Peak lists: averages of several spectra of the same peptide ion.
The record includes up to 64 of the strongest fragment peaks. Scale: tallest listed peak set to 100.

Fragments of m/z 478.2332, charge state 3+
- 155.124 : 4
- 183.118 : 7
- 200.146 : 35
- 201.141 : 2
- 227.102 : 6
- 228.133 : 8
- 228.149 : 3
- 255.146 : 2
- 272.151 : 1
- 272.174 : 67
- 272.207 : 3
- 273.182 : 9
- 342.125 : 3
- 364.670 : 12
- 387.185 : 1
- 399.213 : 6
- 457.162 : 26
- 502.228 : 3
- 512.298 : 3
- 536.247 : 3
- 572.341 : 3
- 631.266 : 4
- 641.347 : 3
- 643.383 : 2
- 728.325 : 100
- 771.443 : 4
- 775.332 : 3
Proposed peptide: NRQLEQQMEEK, probable
Modified residues: none; Monoisotopic mass: 1431.6776 Da; Cleavages seen: 4 of 10; Order not fixed by the main ion series: N1-Q3, M8-K11
Explained peaks:
m/z 387.185: y3-H2O
m/z 399.213: b3
m/z 512.298: b4
m/z 536.247: y4
m/z 641.347: b5
m/z 775.332: y6-NH3

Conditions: The biological material was derived from Zea mays. Fragmentation mode: CID.